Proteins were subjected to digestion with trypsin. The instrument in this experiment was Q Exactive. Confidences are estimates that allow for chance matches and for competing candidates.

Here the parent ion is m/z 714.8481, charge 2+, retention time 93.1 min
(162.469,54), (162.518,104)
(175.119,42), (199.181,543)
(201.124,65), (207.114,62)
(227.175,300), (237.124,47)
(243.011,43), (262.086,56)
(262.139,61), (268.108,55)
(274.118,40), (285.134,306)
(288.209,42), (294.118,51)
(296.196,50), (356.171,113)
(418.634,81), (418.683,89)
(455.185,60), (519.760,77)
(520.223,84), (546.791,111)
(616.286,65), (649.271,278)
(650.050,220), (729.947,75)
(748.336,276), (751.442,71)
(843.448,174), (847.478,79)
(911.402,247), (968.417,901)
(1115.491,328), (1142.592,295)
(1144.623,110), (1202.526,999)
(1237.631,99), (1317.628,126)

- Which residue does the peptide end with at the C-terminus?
  Lysine, written K.

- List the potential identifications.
  LLSFGYVEEEN[Deamidated]K
Confidence: confident, 99%
Not ruled out: none

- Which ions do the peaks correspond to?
  199.181: a2
201.124: int. LS
227.175: b2
262.139: y2
296.196: b3-H2O
520.223: y4
649.271: y5
748.336: y6
911.402: y7
968.417: y8
1115.491: y9
1202.526: y10

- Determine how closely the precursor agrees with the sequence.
  m/z calculated: 714.8483. Resulting error: -0.3 ppm.